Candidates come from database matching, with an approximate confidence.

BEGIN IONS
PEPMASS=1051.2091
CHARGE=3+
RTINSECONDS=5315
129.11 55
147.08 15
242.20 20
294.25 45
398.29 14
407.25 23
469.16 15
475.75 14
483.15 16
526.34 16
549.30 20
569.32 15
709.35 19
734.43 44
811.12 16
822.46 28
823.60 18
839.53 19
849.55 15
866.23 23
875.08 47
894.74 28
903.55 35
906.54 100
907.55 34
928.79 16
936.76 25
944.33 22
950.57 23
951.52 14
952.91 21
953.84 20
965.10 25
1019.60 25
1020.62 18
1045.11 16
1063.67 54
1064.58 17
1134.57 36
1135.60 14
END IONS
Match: KLPTEGPQVIC(+57.02)GPGENAGVIDIGDGQAAIFK
Confidence: 99%
Theoretical neutral mass: 3150.6019 Da
Error: +1.1 ppm
Bonds covered: 19 of 30
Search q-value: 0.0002
Peak annotations: y1-H2O 129.11 | y1 147.08 | b2 242.20 | y2 294.25 | y3 407.25 | b9²⁺ 475.75 | y5 549.30 | b5 569.32 | y7 734.43 | b16²⁺ 839.53 | y8 849.55 | b17²⁺ 875.08 | b18²⁺ 903.55 | y9 906.54 | y9 M+1 907.55 | y19²⁺ 936.76 | b9 950.57 | b9 M+1 951.52 | b19²⁺ 952.91 | y20²⁺ 965.10 | y10 1019.60 | y10 M+1 1020.62 | y21²⁺ 1045.11 | b10 1063.67 | b10 M+1 1064.58 | y11 1134.57 | y11 M+1 1135.60

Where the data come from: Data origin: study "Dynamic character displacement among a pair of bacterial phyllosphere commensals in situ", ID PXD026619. Organisms in this study: Rhizobium sp. Leaf68 and Sphingomonas sp. Leaf257. Proteins were proteolysed with trypsin. The instrument was Orbitrap Fusion, and the fragmentation method was HCD. Fragment tolerance: 0.5 m/z.